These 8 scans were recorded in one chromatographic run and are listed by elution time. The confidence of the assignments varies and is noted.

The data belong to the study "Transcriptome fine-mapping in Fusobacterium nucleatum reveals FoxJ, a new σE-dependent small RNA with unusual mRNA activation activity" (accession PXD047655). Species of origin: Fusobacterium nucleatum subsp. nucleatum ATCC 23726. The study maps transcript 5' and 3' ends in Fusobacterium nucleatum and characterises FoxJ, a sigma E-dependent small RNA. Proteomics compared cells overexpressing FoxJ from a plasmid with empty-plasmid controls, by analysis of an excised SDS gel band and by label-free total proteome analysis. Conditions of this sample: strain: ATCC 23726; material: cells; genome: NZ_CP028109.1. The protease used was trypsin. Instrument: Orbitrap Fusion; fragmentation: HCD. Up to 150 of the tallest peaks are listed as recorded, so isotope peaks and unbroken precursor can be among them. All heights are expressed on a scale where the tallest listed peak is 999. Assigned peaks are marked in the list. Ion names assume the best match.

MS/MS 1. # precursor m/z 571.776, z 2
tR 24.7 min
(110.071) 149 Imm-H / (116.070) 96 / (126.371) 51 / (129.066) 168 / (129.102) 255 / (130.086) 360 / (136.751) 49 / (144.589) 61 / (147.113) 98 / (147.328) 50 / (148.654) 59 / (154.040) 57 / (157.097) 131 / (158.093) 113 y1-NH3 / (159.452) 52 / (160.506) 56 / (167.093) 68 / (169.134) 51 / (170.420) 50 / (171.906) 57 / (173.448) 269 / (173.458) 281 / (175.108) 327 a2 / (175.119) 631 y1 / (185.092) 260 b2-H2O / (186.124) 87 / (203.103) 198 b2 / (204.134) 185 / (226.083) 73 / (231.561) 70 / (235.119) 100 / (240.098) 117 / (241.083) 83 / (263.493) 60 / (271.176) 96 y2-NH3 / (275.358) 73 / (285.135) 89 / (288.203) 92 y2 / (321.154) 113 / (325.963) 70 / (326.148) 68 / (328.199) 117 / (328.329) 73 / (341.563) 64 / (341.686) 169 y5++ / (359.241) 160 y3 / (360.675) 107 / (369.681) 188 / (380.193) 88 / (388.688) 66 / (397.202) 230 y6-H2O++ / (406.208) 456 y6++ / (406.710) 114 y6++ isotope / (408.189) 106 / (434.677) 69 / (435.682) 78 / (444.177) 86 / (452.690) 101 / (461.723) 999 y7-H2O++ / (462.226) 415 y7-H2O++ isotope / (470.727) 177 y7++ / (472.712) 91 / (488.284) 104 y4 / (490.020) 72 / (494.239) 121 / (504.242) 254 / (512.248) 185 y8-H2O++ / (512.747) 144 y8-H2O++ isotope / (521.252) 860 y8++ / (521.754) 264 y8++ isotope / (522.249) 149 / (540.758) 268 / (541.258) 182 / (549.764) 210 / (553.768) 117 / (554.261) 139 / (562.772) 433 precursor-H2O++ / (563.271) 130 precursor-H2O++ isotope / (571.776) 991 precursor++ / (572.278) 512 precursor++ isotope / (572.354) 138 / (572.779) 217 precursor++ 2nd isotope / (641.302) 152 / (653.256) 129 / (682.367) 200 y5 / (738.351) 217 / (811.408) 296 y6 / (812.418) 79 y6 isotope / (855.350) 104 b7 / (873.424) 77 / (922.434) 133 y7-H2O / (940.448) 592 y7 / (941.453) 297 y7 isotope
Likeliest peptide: TTEEH[Carbamidomethyl]EALR
Match confidence: 75%
Alternatives: n/a

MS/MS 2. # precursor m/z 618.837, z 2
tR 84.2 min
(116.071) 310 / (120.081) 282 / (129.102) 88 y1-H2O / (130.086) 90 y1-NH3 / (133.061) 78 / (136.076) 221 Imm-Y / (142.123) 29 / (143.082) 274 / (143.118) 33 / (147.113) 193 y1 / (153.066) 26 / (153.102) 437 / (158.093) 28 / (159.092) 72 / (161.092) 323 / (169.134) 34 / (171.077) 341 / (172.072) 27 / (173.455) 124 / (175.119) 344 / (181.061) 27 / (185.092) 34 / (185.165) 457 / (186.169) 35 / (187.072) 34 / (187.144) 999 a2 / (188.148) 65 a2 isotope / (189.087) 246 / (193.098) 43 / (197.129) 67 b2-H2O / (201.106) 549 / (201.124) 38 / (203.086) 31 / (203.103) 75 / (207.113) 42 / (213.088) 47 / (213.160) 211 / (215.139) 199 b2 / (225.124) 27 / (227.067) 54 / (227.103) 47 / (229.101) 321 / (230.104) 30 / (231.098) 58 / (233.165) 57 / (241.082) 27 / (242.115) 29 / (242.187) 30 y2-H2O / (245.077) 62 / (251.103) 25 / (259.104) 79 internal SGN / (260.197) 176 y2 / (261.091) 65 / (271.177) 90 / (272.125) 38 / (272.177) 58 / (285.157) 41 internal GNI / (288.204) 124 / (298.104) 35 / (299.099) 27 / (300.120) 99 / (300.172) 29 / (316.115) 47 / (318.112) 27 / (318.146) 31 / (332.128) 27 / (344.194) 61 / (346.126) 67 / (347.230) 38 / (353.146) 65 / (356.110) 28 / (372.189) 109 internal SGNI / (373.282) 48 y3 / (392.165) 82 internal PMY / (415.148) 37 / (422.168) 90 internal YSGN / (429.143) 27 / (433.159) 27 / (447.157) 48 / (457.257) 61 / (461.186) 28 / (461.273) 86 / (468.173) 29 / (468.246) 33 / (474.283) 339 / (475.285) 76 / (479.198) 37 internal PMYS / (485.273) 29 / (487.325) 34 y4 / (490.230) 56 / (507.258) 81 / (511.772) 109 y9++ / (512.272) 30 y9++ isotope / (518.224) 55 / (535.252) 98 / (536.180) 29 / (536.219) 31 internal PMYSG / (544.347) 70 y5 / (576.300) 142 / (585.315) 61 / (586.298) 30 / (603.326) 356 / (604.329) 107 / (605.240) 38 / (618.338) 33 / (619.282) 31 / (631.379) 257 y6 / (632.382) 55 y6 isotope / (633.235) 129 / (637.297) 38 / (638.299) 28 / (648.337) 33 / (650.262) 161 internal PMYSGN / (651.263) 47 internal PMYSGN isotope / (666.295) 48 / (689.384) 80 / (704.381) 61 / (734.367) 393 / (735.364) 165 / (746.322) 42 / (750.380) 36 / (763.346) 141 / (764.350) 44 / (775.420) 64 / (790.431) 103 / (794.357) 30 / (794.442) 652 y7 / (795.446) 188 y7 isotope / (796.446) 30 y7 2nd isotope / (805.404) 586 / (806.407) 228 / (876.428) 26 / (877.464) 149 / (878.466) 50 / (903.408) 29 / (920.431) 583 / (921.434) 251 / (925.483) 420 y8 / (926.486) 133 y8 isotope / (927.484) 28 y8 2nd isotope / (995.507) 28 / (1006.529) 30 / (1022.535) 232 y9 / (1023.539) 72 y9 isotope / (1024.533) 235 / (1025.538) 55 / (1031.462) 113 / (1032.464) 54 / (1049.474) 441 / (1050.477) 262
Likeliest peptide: TLPMYSGNILK
Match confidence: 99%
Alternatives: n/a
Share of listed intensity explained: 29%; Cleavage: one end was not made by the enzyme

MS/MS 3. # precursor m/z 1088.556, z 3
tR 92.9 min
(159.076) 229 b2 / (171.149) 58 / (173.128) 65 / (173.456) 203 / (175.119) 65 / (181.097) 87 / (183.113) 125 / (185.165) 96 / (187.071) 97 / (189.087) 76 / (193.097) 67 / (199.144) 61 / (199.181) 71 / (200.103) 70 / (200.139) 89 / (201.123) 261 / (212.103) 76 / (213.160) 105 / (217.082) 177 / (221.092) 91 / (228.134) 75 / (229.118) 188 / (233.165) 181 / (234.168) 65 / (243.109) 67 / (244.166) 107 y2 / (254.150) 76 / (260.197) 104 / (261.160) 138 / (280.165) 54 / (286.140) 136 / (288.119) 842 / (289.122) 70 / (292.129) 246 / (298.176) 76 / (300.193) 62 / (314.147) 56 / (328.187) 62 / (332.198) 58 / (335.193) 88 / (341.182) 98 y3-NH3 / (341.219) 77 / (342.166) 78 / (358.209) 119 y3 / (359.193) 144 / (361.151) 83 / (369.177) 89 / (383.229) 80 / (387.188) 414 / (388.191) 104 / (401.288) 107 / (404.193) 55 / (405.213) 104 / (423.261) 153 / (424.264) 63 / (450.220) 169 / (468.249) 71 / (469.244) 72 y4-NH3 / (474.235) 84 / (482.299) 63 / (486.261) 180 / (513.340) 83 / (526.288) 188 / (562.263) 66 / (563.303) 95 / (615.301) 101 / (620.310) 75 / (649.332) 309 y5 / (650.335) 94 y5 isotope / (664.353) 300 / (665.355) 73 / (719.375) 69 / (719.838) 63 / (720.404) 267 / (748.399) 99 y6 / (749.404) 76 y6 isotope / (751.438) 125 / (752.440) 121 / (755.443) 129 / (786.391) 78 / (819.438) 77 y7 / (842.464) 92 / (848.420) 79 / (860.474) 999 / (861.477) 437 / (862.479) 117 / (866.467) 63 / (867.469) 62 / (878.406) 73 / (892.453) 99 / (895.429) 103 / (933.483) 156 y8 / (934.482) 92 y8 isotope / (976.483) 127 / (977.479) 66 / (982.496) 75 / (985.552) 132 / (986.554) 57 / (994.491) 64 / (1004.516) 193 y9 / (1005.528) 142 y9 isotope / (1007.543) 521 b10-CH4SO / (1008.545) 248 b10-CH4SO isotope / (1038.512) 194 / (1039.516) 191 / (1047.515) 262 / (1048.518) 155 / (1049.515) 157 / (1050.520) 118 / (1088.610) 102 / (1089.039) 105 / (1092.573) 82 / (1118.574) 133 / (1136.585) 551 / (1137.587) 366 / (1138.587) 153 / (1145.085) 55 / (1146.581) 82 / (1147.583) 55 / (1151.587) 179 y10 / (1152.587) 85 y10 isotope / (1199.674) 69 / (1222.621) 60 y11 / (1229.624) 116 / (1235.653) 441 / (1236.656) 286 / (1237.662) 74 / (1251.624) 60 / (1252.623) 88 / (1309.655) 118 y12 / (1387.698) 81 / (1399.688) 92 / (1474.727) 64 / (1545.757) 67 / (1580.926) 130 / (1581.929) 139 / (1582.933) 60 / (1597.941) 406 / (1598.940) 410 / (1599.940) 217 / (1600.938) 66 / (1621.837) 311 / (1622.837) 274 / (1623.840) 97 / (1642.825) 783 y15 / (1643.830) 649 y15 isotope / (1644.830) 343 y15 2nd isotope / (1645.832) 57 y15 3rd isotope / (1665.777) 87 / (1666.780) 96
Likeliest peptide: TGM[Oxidation]VDEIVPLYDLRGYISAFANAVYQNPK via the M+3 peak
Match confidence: 90%
Alternatives: n/a
Share of listed intensity explained: 22%; Source protein: Glutaconyl-CoA decarboxylase subunit alpha (gcdA, D5RC23); Location: 533-561

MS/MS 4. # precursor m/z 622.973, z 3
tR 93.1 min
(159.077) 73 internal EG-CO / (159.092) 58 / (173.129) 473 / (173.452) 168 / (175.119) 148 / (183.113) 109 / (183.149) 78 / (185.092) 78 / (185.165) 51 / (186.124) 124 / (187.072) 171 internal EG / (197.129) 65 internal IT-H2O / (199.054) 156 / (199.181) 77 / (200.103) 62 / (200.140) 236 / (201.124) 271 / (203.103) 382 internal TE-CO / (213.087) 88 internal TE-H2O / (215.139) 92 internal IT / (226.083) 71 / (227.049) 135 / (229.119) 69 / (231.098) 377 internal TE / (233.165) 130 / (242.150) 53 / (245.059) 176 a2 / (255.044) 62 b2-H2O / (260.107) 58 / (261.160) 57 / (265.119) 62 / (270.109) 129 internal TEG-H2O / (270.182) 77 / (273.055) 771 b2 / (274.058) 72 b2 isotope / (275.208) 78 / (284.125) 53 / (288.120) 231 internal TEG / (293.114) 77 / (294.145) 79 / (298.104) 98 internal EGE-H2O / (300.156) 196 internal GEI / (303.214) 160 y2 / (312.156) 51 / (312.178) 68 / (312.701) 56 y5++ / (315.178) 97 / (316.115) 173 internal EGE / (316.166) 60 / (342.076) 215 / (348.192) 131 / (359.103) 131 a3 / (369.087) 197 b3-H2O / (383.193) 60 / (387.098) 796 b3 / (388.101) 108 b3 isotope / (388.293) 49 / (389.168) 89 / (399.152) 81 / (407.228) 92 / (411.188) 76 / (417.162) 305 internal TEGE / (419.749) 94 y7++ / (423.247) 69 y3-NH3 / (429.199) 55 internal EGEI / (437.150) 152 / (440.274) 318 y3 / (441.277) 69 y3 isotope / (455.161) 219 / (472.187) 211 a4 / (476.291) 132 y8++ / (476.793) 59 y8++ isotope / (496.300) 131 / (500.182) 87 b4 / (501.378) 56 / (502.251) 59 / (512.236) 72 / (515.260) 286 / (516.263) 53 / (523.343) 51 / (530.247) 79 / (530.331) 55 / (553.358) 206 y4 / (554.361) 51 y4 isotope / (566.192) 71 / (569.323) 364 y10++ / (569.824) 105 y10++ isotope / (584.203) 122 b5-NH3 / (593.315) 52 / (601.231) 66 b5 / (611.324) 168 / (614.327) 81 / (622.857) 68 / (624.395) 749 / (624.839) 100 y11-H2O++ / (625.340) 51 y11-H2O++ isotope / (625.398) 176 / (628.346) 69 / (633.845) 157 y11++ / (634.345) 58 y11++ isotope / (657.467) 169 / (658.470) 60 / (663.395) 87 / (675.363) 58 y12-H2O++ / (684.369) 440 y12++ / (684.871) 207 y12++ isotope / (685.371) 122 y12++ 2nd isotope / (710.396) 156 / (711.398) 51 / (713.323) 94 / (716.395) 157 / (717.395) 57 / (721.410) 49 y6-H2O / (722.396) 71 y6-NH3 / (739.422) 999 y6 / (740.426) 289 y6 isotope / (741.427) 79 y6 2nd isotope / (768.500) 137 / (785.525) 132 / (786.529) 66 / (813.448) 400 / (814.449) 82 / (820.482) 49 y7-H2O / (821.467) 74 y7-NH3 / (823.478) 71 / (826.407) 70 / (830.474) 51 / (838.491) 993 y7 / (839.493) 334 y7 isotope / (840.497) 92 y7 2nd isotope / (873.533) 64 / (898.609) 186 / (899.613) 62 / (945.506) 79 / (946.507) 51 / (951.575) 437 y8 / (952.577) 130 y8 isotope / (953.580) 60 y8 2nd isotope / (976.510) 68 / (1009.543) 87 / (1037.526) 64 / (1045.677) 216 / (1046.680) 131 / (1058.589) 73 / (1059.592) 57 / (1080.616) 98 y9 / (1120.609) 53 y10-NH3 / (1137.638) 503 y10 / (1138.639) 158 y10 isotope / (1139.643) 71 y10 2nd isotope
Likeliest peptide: C[Pyro-carbamidomethyl]ENITEGEIVDAIHRK
Match confidence: 75%
Alternatives: n/a

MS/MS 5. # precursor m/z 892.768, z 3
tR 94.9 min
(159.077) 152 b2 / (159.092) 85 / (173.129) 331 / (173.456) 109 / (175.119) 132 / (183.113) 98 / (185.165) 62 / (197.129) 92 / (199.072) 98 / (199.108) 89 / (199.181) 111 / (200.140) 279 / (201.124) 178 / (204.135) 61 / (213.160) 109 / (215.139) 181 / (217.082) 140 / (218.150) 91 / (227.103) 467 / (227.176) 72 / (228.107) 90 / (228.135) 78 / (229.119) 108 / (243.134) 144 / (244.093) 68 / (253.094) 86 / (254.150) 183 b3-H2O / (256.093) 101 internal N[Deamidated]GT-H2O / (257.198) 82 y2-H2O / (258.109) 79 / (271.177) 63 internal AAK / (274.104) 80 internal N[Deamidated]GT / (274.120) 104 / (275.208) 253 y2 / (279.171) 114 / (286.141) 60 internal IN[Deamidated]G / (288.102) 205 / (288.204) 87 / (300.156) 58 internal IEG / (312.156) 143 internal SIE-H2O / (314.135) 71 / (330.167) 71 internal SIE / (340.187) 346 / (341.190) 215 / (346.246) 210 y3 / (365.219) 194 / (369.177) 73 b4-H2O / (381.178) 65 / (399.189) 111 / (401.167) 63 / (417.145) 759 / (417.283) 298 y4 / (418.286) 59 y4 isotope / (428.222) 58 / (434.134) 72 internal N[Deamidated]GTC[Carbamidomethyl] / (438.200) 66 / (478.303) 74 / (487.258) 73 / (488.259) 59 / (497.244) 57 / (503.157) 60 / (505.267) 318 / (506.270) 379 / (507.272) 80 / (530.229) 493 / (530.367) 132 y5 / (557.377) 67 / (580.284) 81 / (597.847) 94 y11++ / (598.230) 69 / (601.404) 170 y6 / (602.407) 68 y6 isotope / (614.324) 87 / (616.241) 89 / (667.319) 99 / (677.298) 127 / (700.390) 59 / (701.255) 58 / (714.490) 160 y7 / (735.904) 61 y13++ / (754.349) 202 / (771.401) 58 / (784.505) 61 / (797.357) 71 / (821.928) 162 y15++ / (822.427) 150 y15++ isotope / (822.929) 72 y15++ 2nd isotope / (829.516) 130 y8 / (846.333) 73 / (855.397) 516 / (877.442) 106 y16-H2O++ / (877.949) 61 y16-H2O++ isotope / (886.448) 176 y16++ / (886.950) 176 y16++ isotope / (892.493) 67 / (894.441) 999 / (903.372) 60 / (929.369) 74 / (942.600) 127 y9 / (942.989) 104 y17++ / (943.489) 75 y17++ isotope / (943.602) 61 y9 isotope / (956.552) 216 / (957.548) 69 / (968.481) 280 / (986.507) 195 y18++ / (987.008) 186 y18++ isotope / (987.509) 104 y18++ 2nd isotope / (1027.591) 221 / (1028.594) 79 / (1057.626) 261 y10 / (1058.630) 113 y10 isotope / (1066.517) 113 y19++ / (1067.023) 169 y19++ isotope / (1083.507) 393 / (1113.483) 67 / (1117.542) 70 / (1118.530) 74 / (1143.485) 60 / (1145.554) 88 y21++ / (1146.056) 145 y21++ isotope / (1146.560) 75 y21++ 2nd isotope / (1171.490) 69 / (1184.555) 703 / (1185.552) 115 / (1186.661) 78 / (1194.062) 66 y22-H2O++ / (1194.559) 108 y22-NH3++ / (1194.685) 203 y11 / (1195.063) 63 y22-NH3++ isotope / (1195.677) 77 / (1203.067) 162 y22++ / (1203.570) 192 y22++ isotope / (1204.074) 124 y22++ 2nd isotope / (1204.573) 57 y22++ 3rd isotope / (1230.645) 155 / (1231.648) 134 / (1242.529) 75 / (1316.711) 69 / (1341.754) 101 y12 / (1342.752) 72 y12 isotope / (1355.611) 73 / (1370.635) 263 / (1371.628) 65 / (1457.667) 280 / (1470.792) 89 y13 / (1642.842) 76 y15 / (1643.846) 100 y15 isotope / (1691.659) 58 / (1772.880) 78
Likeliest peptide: ASIN[Deamidated]GTC[Carbamidomethyl]SIEGDEFHDIDIAIAAKK
Match confidence: 90%
Alternatives: n/a
Share of listed intensity explained: 33%; Source protein: Glutaconate CoA-transferase subunit A (gctA, D5RC25); Location: 184-208

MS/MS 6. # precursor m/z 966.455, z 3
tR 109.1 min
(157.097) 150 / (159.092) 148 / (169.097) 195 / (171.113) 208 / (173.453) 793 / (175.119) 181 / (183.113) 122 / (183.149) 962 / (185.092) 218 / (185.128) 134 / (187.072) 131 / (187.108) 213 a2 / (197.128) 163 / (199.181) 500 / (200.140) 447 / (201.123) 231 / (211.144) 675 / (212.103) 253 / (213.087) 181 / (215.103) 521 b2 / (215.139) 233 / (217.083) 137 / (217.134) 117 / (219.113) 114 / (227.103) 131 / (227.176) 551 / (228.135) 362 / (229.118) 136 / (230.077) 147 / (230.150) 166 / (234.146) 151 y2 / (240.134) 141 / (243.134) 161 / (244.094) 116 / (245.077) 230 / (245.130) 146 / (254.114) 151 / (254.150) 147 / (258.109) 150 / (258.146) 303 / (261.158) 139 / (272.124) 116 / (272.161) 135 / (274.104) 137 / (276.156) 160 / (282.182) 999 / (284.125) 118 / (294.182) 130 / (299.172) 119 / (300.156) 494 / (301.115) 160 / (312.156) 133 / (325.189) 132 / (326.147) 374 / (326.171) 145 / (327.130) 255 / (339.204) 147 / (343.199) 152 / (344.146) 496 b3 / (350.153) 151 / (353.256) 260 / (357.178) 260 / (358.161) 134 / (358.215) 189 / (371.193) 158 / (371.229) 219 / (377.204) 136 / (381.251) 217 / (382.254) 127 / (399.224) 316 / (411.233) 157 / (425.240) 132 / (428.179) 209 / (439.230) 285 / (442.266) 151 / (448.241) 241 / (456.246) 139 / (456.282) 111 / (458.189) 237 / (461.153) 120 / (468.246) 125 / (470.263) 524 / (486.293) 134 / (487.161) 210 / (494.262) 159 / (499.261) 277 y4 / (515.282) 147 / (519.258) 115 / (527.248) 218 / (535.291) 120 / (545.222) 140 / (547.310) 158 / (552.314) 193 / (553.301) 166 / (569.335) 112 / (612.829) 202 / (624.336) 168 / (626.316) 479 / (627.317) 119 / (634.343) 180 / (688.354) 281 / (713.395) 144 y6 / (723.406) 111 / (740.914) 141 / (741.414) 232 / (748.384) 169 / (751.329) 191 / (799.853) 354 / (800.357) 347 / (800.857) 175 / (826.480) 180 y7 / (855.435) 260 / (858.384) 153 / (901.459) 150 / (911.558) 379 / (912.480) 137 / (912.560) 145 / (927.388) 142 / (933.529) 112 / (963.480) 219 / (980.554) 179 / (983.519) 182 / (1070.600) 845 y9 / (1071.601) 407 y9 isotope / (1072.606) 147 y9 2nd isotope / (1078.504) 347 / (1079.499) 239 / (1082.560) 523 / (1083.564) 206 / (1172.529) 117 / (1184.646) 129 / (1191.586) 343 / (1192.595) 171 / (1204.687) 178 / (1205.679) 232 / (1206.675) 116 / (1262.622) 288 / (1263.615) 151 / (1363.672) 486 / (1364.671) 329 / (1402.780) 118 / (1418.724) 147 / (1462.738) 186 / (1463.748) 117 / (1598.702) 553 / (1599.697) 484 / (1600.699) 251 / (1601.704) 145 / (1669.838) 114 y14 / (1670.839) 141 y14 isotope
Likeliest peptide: VDEIFSEEDYPNDC[Carbamidomethyl]IPFLTIHQSK via the M+1 peak
Match confidence: 85%
Alternatives: VDEIFSEEDYPN[Deamidated]DC[Carbamidomethyl]IPFLTIHQSK - 5%
Either deamidation, or the instrument picked a heavier isotope.
Share of listed intensity explained: 11%; Source protein: DNA 3'-5' helicase (HMPREF0397_2080, D5RFU5); Location: 552-575

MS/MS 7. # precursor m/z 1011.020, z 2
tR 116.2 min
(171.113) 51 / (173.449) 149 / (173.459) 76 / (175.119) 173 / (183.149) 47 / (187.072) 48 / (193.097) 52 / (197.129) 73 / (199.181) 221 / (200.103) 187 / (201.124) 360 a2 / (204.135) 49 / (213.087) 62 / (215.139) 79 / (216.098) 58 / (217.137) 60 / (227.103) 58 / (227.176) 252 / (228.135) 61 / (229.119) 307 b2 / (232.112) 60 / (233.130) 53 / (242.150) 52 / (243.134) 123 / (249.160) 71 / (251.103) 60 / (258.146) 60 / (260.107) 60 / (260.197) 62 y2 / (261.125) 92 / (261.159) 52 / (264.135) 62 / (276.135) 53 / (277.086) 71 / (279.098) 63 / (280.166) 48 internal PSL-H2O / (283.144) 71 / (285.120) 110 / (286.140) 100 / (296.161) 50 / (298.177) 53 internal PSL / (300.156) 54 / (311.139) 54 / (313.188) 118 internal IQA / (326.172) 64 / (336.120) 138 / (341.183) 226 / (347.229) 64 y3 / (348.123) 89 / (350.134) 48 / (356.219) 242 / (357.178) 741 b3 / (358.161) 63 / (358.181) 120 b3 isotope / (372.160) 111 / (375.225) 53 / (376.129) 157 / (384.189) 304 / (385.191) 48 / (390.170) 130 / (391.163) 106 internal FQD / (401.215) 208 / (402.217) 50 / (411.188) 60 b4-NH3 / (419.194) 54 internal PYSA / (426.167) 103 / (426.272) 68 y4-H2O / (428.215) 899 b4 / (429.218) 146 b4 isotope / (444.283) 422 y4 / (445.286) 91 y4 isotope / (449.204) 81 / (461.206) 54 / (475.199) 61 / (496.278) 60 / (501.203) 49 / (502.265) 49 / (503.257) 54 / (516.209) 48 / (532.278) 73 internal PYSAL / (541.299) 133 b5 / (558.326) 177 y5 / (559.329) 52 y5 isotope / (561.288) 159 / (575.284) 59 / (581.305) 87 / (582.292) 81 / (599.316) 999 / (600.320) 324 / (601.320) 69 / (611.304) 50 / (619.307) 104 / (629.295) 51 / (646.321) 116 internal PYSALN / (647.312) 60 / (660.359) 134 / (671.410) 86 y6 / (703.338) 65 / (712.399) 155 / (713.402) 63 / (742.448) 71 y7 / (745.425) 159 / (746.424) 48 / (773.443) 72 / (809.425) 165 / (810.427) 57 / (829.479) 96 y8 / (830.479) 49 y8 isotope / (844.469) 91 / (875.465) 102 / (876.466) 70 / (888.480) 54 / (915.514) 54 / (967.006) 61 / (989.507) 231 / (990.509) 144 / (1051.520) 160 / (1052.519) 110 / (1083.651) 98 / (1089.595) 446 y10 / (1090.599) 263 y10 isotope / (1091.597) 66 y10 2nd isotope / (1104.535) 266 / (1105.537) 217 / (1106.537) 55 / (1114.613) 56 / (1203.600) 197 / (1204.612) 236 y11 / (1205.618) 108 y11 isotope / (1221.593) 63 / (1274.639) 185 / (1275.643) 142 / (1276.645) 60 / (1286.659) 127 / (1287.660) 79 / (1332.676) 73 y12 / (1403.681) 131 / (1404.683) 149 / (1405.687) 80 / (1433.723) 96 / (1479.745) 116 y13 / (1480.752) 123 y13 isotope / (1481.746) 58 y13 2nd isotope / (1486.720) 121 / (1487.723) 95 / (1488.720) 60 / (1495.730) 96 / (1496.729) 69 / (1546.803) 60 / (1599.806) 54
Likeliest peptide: DIQAIFQDPYSALNPSLK via the M+1 peak
Match confidence: 95%
Alternatives: n/a
Share of listed intensity explained: 33%; Source protein: ABC transporter, ATP-binding protein (nikE2, D5RB32); Location: 73-90

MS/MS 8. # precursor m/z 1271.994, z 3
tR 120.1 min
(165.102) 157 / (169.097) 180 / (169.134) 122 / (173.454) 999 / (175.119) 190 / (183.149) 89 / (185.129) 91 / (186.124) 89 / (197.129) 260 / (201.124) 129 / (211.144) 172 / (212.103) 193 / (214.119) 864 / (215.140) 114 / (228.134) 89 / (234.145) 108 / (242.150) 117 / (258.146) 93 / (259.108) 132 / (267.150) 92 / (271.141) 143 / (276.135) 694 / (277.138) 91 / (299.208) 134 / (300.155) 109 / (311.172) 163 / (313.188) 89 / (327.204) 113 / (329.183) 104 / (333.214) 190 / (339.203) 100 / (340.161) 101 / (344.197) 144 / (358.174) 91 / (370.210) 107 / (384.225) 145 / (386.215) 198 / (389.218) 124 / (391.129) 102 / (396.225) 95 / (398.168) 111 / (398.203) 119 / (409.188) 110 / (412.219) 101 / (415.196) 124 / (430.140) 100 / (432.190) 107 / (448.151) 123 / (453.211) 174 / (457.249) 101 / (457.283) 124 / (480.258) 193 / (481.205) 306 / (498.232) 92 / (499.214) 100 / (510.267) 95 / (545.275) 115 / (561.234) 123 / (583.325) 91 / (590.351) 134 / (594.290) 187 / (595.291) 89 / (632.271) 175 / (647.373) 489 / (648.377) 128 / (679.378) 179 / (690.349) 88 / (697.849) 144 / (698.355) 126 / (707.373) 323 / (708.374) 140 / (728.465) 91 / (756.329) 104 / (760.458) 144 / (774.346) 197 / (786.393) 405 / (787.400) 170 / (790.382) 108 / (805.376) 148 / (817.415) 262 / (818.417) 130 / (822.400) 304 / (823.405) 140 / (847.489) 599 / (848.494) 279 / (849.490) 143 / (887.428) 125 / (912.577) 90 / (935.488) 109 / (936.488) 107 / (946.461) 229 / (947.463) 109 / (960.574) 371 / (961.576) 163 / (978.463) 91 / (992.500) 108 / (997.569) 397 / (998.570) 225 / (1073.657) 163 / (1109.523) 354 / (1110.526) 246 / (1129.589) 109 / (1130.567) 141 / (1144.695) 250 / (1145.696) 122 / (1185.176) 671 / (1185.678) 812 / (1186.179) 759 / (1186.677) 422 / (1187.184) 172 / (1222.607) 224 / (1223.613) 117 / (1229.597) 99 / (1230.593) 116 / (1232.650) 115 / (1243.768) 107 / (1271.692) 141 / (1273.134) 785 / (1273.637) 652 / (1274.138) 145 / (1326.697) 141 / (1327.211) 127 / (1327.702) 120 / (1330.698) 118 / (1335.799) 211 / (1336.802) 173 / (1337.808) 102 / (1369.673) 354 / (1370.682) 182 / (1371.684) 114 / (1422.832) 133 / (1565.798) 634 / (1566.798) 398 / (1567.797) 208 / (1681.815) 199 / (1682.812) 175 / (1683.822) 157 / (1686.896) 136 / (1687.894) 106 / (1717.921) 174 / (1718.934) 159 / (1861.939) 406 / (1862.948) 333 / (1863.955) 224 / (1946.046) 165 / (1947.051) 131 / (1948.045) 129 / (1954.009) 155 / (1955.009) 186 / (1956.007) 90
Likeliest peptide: unknown